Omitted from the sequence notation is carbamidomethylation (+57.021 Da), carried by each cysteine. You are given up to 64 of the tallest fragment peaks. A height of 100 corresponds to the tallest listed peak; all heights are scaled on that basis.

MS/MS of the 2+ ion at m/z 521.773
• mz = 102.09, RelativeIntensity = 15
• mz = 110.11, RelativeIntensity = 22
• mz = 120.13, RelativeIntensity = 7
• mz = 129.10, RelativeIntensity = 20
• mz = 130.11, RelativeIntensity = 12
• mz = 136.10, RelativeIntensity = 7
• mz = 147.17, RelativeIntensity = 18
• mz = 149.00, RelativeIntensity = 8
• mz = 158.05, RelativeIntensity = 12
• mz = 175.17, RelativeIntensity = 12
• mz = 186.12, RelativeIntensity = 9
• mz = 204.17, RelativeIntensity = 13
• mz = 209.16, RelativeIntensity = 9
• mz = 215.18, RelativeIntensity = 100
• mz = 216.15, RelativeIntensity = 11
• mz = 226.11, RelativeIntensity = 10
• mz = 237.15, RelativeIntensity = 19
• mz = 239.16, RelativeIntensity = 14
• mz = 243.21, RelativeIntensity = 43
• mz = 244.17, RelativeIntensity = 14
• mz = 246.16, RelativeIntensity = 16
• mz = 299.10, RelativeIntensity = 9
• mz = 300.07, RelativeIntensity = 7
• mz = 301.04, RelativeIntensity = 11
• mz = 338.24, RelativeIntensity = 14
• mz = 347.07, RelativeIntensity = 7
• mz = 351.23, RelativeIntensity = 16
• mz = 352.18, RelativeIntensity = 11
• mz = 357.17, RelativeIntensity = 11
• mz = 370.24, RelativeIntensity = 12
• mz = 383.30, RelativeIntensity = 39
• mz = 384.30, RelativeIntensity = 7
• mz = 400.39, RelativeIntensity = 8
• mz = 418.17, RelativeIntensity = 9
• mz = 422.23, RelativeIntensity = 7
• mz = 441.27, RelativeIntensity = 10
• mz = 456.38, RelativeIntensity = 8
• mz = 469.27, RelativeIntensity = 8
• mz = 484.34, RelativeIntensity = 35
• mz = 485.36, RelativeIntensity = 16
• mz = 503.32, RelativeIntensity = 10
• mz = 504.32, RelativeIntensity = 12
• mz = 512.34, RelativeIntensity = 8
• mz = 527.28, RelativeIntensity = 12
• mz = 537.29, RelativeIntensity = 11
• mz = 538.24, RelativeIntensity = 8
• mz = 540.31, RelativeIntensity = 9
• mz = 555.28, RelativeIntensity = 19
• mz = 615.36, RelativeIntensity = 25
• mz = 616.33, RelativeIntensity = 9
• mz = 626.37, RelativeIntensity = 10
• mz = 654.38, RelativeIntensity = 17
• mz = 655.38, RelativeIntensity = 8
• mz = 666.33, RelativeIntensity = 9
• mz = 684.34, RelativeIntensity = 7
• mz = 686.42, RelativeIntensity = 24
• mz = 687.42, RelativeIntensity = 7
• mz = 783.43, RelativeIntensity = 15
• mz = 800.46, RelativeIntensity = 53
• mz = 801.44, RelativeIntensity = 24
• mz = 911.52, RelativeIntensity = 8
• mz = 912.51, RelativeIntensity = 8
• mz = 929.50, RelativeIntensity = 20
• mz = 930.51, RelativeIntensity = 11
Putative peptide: LENAMTHVK
Confidence: very strong
Modified residues: none
Elemental formula: C44H75N13O14S
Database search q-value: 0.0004
From protein: Kinteoplast poly(A) polymerase complex 1 subunit (Tb11.01.7510, Q381K1)
Measured neutral mass: 1041.531 Da
Assignments:
110.11  Imm-H
129.10  y1-H2O
147.17  y1
215.18  a2
243.21  b2
246.16  y2
357.17  b3
383.30  y3
384.30  y3 M+1
484.34  y4
615.36  y5
616.33  y5 M+1
686.42  y6
687.42  y6 M+1
783.43  y7-NH3
800.46  y7
801.44  y7 M+1
911.52  y8-H2O
912.51  y8-NH3
929.50  y8
930.51  y8 M+1

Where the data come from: The origin of the sample is Trypanosoma brucei. Sample conditions: strain: procyclic form 29-13; material: mitochondrial extract; extract: streptavidin pulldown of biotinylated proteins; genotype: RESC8-TurboID, RESC14 RNAi. Cleavage enzyme: trypsin. The measurements used Orbitrap Fusion Lumos as the mass spectrometer and HCD for fragmentation. Low-resolution MS/MS; allow 0.5 m/z on fragment masses.